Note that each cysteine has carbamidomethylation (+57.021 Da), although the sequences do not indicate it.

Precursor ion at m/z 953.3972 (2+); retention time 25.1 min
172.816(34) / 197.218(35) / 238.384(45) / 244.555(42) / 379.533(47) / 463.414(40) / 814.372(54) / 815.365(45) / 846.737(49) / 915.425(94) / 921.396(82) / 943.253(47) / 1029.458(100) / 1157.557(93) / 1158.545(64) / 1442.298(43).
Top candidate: M(ox)ENDNEKNTAEFYER (confidence 90%)
Chemical formula: C78H116N22O32S | Calculated mass: 1904.7847 Da | Precursor mass error: -2.5 ppm | Share of listed intensity explained: 51% | Bond coverage: 5 of 14 | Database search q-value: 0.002 | Taxon: Flavobacterium johnsoniae | Observed mass: 1904.780 Da
Fragment ions: 814.37 (y6), 815.37 (y13²⁺), 915.43 (y7), 921.40 (p-CH4SO²⁺), 1029.46 (y8), 1157.56 (y9)

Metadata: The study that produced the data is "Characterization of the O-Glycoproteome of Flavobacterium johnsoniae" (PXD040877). The specimen is from Flavobacterium johnsoniae UW101. enzyme=trypsin. MS used: Orbitrap Fusion Lumos.